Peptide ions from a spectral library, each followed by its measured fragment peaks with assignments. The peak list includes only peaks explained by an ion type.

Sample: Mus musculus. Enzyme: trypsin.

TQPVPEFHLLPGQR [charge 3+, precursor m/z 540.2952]
101.071 6 imm Q
102.055 3 imm E
110.071 29 imm H
120.081 23 imm F
169.133 53 int. PV-CO
175.119 14 y1
197.128 18 int. PV
199.107 8 int. PE-CO
202.118 6 a2
212.102 9 b2-H2O
213.087 3 b2-NH3
227.103 22 int. PE
230.113 53 b2
251.150 4 int. HL
257.138 4 int. FH-CO
285.133 8 int. FH
294.179 4 int. PVP
374.169 11 int. PEF
398.217 5 int. FHL
410.743 13 y7++
457.251 56 y4
484.281 13 y8++
511.227 12 int. PEFH
570.336 40 y5
588.318 6 y10-H2O++
597.324 100 y10++
624.311 17 int. PEFHL
646.858 6 y11++
683.419 42 y6
695.387 5 y12++
737.402 17 int. PEFHLL
820.477 28 y7
967.543 15 y8
1193.641 38 y10
Certainty: almost certain, 99%